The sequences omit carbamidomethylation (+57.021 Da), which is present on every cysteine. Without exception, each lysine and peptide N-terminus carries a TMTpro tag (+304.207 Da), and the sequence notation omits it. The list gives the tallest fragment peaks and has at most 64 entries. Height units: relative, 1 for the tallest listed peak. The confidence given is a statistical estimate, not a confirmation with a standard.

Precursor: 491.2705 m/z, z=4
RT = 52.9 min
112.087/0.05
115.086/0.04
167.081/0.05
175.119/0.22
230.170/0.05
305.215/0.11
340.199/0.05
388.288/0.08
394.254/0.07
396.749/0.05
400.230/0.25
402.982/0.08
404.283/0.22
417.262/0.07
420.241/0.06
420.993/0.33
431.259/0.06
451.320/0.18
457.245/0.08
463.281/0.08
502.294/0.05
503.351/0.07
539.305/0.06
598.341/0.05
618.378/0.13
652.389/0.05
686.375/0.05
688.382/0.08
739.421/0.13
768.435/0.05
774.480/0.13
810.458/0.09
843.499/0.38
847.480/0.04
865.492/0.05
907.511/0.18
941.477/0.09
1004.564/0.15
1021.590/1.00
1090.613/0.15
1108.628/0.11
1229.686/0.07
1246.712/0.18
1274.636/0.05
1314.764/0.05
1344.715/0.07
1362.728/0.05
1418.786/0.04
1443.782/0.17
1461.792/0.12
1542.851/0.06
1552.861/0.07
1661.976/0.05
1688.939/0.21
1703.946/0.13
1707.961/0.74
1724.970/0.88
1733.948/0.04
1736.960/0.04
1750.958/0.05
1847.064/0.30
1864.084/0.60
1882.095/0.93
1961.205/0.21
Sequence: VVDRS(+79.97)PPASLRPQR (very high)
Modified residues: phosphorylation on S5
Elemental formula: C75[13C]7H142N25[15N]2O26P
Explained intensity: 36%
Cleavages seen: 7 of 13
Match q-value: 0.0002
Organism: Mus musculus
Measured neutral mass: 1961.053 Da
Labelled peaks:
112.087/0.05 [imm. R-NH3]
115.086/0.04 [?]
167.081/0.05 [?]
175.119/0.22 [y1]
230.170/0.05 [?]
305.215/0.11 [intact tag]
340.199/0.05 [?]
388.288/0.08 [?]
394.254/0.07 [?]
396.749/0.05 [?]
400.230/0.25 [y3]
402.982/0.08 [?]
404.283/0.22 [b1]
417.262/0.07 [?]
420.241/0.06 [?]
420.993/0.33 [?]
431.259/0.06 [?]
451.320/0.18 [?]
457.245/0.08 [?]
463.281/0.08 [?]
502.294/0.05 [y9-H2O++]
503.351/0.07 [b2]
539.305/0.06 [y4-NH3]
598.341/0.05 [b9-H3PO4++]
618.378/0.13 [b3]
652.389/0.05 [y5-NH3]
686.375/0.05 [?]
688.382/0.08 [?]
739.421/0.13 [y6-NH3]
768.435/0.05 [?]
774.480/0.13 [b4]
810.458/0.09 [y7-NH3]
843.499/0.38 [b5-H3PO4]
847.480/0.04 [?]
865.492/0.05 [?]
907.511/0.18 [y8-NH3]
941.477/0.09 [b5]
1004.564/0.15 [y9-NH3]
1021.590/1.00 [y9]
1090.613/0.15 [y10-H3PO4]
1108.628/0.11 [?]
1229.686/0.07 [?]
1246.712/0.18 [y11-H3PO4]
1274.636/0.05 [?]
1314.764/0.05 [?]
1344.715/0.07 [?]
1362.728/0.05 [?]
1418.786/0.04 [?]
1443.782/0.17 [?]
1461.792/0.12 [?]
1542.851/0.06 [?]
1552.861/0.07 [?]
1661.976/0.05 [?]
1688.939/0.21 [?]
1703.946/0.13 [?]
1707.961/0.74 [?]
1724.970/0.88 [?]
1733.948/0.04 [?]
1736.960/0.04 [?]
1750.958/0.05 [?]
1847.064/0.30 [?]
1864.084/0.60 [?]
1882.095/0.93 [?]
1961.205/0.21 [?]

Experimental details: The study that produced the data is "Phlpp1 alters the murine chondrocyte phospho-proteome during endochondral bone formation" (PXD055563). The specimen is from Mus musculus. The study asks whether the phosphatases Phlpp1 and Phlpp2 regulate endochondral ossification and how their loss changes chondrocyte signaling. Chondrocytes from wild type, Phlpp1-/-, Phlpp2-/- and Phlpp1/2 double knockout mice were profiled by TMTpro-multiplexed total and phospho-proteomics, alongside transcriptomics. Experimental condition: material: chondrocytes; extract: phosphopeptide enriched (Fe-NTA); fraction: 10. Digest: trypsin. Instrument for these spectra: Orbitrap Fusion Lumos.